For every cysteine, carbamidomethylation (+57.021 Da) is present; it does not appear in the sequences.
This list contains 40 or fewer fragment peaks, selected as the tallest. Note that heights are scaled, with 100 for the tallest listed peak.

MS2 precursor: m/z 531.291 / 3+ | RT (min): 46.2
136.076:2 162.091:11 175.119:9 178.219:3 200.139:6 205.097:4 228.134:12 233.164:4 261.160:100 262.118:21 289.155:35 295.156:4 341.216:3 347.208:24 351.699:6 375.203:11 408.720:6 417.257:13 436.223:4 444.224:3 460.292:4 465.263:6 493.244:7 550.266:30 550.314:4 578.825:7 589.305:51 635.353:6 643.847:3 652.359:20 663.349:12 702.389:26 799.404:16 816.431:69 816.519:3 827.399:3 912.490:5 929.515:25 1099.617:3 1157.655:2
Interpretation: (+26)-YVFGGLINLGDNKR
Assignment confidence: 90%
Alternatives: none close
Share of listed intensity explained: 92% | Bonds covered: 10 of 13 | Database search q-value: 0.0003 | Protein match: Hypothetical lipoprotein (Fjoh_0823, A5FLQ8) | Residues: 432-445 | Taxon: Flavobacterium johnsoniae | Order not shown by the fragments: Y1-V2, G10-D11, N12-K13
Annotated peaks: 261.16 -> a_2 | 816.43 -> y_7 | 589.31 -> y_5 | 289.16 -> b_2 | 550.27 -> b_5 | 702.39 -> y_6 | 929.52 -> y_8 | 262.12 -> internal FGG | 652.36 -> y_12^2 | 799.40 -> y_7-17 | 417.26 -> y_3 | 228.13 -> internal IN | 663.35 -> b_6 | 375.20 -> internal FGGL | 162.09 -> a_1 | 175.12 -> y_1 | 493.24 -> b_4 | 578.83 -> y_11^2 | 465.26 -> y_8^2 | 351.70 -> y_6^2 | 635.35 -> a_6 | 200.14 -> internal IN-28 | 408.72 -> y_7^2 | 912.49 -> y_8-17 | 436.22 -> b_3 | 205.10 -> internal FG | 550.31 -> y_10^2 | 295.16 -> y_5^2 | 341.22 -> internal LIN | 1099.62 -> y_10 | 643.85 -> y_12-17^2 | 136.08 -> Y immonium

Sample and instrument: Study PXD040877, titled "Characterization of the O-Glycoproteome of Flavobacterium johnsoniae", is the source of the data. The sample comes from Flavobacterium johnsoniae UW101. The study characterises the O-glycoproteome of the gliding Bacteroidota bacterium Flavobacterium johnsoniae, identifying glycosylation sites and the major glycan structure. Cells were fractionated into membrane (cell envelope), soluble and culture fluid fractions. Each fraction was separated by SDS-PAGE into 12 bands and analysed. Sample conditions: strain: UW101; extract: SDS-PAGE gel bands, trypsin digest. The protease here was trypsin. Acquired on Orbitrap Fusion Lumos.